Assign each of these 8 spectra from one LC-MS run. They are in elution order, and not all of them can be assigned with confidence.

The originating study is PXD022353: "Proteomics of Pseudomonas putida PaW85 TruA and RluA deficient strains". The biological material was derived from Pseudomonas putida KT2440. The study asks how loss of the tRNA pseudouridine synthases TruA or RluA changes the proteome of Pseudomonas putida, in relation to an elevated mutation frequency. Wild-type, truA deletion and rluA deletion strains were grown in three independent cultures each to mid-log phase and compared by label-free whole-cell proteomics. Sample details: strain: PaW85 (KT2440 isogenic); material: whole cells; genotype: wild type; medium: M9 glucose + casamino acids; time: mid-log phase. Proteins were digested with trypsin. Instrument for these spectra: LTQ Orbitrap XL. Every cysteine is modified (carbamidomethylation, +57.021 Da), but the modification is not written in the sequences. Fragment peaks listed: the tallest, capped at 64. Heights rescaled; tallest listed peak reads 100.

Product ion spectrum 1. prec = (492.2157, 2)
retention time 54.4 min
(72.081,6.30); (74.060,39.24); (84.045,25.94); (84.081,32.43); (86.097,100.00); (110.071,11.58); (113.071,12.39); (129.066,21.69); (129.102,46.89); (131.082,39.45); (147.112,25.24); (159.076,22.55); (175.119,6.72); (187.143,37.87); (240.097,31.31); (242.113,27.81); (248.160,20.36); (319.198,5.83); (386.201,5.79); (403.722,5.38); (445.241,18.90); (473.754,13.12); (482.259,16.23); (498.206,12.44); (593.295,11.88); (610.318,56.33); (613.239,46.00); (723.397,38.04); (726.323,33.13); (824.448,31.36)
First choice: EQIDCYR
Match confidence: highly likely, 95%
Not ruled out: none
Labelled peaks:
175.119  y1
498.206  y3
613.239  y4
726.323  y5
240.097  b2-H2O
84.045  imm. E-H2O
86.097  imm. L/I
Probable second peptide in the scan: GTTLQYATK/2 at m/z 491.76, with y1 147.112, b2 159.076, y2 248.160, y3 319.198, y4 482.259, y5 610.318, y7 824.448

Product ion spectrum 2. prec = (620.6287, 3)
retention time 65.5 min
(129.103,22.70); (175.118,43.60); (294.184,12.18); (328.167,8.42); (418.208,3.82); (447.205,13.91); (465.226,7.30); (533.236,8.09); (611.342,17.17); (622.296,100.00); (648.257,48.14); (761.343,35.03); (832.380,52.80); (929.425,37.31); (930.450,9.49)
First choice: EGRTEPTTGVALDDNER
Match confidence: highly likely, 90%
Not ruled out: none
Labelled peaks:
175.118  y1
418.208  y3
533.236  y4
648.257  y5
761.343  y6
832.380  y7
929.425  b9
465.226  b9 2+

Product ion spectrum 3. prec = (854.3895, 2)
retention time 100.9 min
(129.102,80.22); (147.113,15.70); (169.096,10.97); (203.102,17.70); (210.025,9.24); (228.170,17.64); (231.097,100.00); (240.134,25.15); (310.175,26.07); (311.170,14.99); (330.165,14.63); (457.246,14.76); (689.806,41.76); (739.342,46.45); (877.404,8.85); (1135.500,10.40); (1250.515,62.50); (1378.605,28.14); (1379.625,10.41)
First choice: TEVKDEEYQEFYK
Match confidence: almost certain, 99%
Not ruled out: none
Labelled peaks:
147.113  y1
310.175  y2
457.246  y3
877.404  y6
1135.500  y8
1250.515  y9
1378.605  y10
689.806  y10 2+
739.342  y11 2+
231.097  b2
330.165  b3
129.102  y1-H2O
203.102  a2
228.170  int(VK)

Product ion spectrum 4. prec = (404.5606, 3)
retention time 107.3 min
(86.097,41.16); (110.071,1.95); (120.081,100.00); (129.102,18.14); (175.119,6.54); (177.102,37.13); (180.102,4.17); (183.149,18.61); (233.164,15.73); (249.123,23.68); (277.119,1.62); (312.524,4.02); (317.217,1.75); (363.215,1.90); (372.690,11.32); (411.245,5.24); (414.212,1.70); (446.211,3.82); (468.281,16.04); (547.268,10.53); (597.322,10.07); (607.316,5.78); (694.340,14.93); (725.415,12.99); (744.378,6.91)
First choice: FEPIKWHVR
Match confidence: almost certain, 99%
Not ruled out: none
Labelled peaks:
175.119  y1
411.245  y3
597.322  y4
725.415  y5
363.215  y5 2+
468.281  y7 2+
312.524  y7 3+
277.119  b2
249.123  a2
86.097  imm. L/I
110.071  imm. H
120.081  imm. F

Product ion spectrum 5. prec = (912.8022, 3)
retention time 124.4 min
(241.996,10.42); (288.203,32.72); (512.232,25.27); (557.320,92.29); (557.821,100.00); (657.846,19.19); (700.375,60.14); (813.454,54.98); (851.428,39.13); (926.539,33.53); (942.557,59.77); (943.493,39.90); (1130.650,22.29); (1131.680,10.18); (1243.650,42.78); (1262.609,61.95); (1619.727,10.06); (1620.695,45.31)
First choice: IVSAVEHDPQGEKESGFLIAANPATR
Match confidence: about even, 60%
Not ruled out: none
Labelled peaks:
700.375  y7
813.454  y8
926.539  y9
1130.650  y11
943.493  y18 2+
851.428  b8
1262.609  b12

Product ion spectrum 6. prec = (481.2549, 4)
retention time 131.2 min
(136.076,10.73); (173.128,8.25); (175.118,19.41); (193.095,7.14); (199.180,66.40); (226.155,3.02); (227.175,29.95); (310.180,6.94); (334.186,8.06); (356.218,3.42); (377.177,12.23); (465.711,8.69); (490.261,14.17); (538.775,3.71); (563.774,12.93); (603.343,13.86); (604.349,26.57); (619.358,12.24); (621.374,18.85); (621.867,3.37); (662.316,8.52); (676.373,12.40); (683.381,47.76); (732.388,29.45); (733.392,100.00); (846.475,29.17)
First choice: SGDFRVALETINTITER
Match confidence: highly likely, 90%
Not ruled out: none
Labelled peaks:
175.118  y1
619.358  y5
310.180  y5 2+
733.392  y6
846.475  y7
662.316  b6
538.775  b10 2+

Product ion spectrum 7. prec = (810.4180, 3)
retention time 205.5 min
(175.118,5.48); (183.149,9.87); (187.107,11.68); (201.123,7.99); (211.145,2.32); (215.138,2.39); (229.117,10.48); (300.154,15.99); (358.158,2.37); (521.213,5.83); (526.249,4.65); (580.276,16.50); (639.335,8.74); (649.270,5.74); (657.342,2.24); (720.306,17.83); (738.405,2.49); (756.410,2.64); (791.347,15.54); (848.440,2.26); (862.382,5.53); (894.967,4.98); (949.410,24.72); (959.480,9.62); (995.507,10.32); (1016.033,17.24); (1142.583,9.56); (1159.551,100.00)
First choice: SVLDELVVTNTVPLSAAAQACDR
Match confidence: almost certain, 99%
Not ruled out: none
Labelled peaks:
175.118  y1
521.213  y4
649.270  y5
720.306  y6
791.347  y7
862.382  y8
949.410  y9
1159.551  y11
580.276  y11 2+
187.107  b2
657.342  b6
756.410  b7
526.249  b5-H2O
639.335  b6-H2O
738.405  b7-H2O
183.149  int(PL-CO)
201.123  int(VT)
211.145  int(PL)
229.117  int(LD)
358.158  int(LDE)

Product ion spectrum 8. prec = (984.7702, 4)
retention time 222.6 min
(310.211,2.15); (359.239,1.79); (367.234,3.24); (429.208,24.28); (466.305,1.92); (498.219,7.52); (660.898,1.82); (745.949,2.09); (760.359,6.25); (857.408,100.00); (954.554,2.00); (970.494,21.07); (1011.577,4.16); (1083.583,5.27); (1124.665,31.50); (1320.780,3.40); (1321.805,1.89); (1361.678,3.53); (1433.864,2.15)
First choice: IAITEANKLGIPVIGVVDTNSSPEGVDYIIPGNDDAIR
Match confidence: highly likely, 90%
Not ruled out: none
Labelled peaks:
359.239  y3
760.359  y7
857.408  y8
429.208  y8 2+
970.494  y9
1083.583  y10
1361.678  y12
954.554  b9
1011.577  b10
1124.665  b11
1320.780  b13
660.898  b13 2+
1433.864  b14
745.949  b15 2+
310.211  int(IPV)
367.234  int(GIPV)
466.305  int(PVIGV)
498.219  int(PEGVD)